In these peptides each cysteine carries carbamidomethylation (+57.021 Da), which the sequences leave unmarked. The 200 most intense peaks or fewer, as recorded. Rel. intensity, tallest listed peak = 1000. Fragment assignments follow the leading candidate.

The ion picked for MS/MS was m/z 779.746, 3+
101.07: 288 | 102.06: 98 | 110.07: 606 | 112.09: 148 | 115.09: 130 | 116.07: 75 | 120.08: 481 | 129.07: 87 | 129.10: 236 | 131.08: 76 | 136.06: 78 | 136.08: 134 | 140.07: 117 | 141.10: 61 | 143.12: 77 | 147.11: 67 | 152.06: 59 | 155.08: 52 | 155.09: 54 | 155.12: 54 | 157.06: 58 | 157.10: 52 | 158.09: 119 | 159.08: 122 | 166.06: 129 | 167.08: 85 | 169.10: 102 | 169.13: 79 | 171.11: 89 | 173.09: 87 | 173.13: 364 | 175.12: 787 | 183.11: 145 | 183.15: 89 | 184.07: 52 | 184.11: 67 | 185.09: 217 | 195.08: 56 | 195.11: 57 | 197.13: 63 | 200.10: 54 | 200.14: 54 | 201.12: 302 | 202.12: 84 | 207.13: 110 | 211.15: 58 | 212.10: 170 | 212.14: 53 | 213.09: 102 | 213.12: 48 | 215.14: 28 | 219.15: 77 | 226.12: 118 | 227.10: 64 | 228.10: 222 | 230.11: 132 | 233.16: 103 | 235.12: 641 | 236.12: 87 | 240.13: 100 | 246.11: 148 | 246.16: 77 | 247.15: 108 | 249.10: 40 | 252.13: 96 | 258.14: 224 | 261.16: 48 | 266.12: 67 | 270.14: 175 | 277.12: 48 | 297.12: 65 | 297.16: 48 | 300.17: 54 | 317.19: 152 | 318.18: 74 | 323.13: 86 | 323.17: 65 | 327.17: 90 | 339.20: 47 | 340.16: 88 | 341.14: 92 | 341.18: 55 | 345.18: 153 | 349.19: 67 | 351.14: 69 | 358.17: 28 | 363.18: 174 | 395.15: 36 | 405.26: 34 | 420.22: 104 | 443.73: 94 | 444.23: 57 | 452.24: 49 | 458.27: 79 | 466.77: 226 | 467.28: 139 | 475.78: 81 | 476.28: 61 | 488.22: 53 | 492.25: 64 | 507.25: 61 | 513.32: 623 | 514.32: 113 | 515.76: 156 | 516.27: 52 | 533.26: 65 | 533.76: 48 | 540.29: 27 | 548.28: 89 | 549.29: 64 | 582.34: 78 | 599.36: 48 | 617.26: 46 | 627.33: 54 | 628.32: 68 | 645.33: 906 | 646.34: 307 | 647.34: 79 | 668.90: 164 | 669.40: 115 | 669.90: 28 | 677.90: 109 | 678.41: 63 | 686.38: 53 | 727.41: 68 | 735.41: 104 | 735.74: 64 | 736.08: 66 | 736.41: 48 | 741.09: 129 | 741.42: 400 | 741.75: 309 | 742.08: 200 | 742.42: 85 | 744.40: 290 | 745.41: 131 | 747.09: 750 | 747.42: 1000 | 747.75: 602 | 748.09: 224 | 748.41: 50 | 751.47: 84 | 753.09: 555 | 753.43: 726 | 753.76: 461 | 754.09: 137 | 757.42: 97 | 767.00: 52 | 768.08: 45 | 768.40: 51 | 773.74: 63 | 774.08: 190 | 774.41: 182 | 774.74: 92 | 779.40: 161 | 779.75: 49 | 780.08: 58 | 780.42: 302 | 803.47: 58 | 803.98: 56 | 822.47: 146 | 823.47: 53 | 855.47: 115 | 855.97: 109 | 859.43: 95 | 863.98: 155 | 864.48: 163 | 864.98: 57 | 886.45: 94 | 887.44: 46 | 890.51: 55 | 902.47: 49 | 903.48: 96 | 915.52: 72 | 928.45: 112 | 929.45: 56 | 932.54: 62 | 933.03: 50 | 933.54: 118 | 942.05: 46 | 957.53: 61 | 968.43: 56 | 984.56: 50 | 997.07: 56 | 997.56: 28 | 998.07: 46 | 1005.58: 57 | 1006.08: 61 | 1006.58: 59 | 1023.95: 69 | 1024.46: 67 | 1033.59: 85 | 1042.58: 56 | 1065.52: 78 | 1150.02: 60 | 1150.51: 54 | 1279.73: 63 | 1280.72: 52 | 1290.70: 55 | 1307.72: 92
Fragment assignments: 175.12 = y1, 246.16 = y2, 317.19 = y3, 513.32 = y5, 515.76 = y9(2+), 230.11 = b2, 358.17 = b3, 903.48 = b7, 452.24 = b7(2+), 549.29 = b9(2+), 1307.72 = b11, 158.09 = y1-NH3, 300.17 = y3-NH3, 582.34 = y6-H3PO4, 932.54 = y9-H3PO4, 466.77 = y9-H3PO4(2+), 507.25 = y9-NH3(2+), 668.90 = y13-H3PO4(2+), 803.47 = y15-H3PO4(2+), 1005.58 = y18-H3PO4(2+), 212.10 = b2-H2O, 213.09 = b2-NH3, 340.16 = b3-H2O, 341.14 = b3-NH3, 488.22 = b4-NH3, 617.26 = b5-NH3, 886.45 = b7-NH3, 443.73 = b7-NH3(2+), 492.25 = b8-NH3(2+), 540.29 = b9-H2O(2+), 1290.70 = b11-NH3, 863.98 = b15-H3PO4(2+), 101.07 = a1, 202.12 = a2, 747.09 = precursor-H3PO4(3+), 773.74 = precursor-H2O(3+), 774.08 = precursor-NH3(3+), 779.75 = precursor(3+), 339.20 = internal PVAA, 599.36 = internal PPPIPP, 102.06 = immonium E, 112.09 = immonium R-NH3, 120.08 = immonium F, 444.23 = b7-NH3(2+) M+1, 467.28 = y9-H3PO4(2+) M+1, 514.32 = y5 M+1, 516.27 = y9(2+) M+1, 669.40 = y13-H3PO4(2+) M+1, 669.90 = y13-H3PO4(2+) M+2, 747.42 = precursor-H3PO4(3+) M+1, 747.75 = precursor-H3PO4(3+) M+2, 748.09 = precursor-H3PO4(3+) M+3, 774.41 = precursor-NH3(3+) M+1, 774.74 = precursor-NH3(3+) M+2, 780.08 = precursor(3+) M+1, 864.48 = b15-H3PO4(2+) M+1, 864.98 = b15-H3PO4(2+) M+2, 1006.08 = y18-H3PO4(2+) M+1, 1006.58 = y18-H3PO4(2+) M+2
Putative IDs:
1. QTQFEIRPPPIPPRS[Phospho]PVAAR - 90%
PTMs: phosphorylation on S15; Bonds covered: 9 of 19; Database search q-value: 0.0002; Order taken from the database: Q1-T2, F4-R7, P10-I11, P12-S15, P16-V17

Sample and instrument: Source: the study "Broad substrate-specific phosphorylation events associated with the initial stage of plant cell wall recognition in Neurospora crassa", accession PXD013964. Species sampled: Neurospora crassa. Digestion: trypsin. Instrument of acquisition: Q Exactive.